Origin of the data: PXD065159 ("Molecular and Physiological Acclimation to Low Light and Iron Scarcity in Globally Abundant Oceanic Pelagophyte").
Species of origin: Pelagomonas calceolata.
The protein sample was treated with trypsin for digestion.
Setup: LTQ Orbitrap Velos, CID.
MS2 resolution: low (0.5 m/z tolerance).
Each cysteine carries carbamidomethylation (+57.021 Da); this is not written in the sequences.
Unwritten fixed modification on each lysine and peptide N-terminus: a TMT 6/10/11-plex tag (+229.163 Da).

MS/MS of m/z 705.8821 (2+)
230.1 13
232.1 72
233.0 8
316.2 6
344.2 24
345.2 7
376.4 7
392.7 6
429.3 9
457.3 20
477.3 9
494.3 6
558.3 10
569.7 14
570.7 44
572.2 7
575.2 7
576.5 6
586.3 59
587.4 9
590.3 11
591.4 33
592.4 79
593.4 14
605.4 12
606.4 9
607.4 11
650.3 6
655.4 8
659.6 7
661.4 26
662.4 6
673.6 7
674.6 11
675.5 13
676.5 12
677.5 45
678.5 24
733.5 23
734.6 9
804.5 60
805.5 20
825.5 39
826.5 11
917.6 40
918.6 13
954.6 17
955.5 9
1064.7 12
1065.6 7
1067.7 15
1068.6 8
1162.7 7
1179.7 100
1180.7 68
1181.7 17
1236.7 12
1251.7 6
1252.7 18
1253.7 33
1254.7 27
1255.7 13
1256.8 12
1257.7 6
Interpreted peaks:
* 232.1 = y2
* 316.2 = a1
* 344.2 = b1
* 429.3 = a2
* 457.3 = b2
* 477.3 = y4-NH3
* 494.3 = y4
* 558.3 = a3
* 586.3 = b3
* 587.4 = b3 M+1
* 590.3 = y5-NH3
* 607.4 = y5
* 661.4 = y6-NH3
* 662.4 = y6-NH3 M+1
* 733.5 = b4
* 734.6 = b4 M+1
* 804.5 = b5
* 805.5 = b5 M+1
* 825.5 = y7
* 826.5 = y7 M+1
* 917.6 = b6
* 918.6 = b6 M+1
* 954.6 = y8
* 955.5 = y8 M+1
* 1064.7 = b7
* 1065.6 = b7 M+1
* 1067.7 = y9
* 1068.6 = y9 M+1
* 1162.7 = b8-NH3
* 1179.7 = b8
* 1180.7 = b8 M+1
* 1236.7 = b9
Call: NLEFALFDGR
Probability: 0.99
Modified residues: only the fixed ones | Molecular formula: C62[13C]4H100N15[15N]O18 | Error: -0.7 ppm | Protein: Glycosyltransferase 61 catalytic domain-containing protein (PECAL_4P24050, A0A8J2X0I9) | Protein positions: 514-523 | Neutral mass: 1409.750 Da | Stretches of unproven order: none